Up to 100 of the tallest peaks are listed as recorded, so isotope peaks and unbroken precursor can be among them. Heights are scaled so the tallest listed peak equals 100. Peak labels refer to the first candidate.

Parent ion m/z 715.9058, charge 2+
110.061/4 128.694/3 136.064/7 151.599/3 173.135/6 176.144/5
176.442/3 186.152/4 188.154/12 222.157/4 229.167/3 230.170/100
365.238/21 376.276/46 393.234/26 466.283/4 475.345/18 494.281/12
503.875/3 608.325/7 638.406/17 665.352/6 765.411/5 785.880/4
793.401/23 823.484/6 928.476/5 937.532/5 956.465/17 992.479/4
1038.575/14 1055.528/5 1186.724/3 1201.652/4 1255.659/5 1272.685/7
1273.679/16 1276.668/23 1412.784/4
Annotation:
376.276 → y1
475.345 → y2
638.406 → y3
823.484 → y5
937.532 → y6
1038.575 → y7
393.234 → b1
494.281 → b2
608.325 → b3
665.352 → b4
793.401 → b5
956.465 → b6
1055.528 → b7
365.238 → a1
466.283 → a2
765.411 → a5
928.476 → a6
230.170 → tag ion
Top candidate: (+229.16)-YTNGQYVK(+229.16) (high)
Theoretical neutral mass: 1429.7971 Da; Precursor error: -0.0 ppm; Bond coverage: 7 of 7; Protein: FK506-binding protein 15 (FKBP15, Q5T1M5); Residues: 85-92; Order not shown by the fragments: none

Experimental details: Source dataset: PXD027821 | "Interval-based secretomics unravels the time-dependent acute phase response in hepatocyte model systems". Sample organism: Homo sapiens. Secretomes dried, processed by SP3, digested with trypsin/LysC, TMT-labelled, pooled, high-pH reversed-phase fractionated into 8 fractions; nanoLC C18 50 cm, DDA on Q Exactive Plus or Orbitrap Fusion Lumos. Sample conditions: material: secretome (cell culture supernatant). The protease here was trypsin.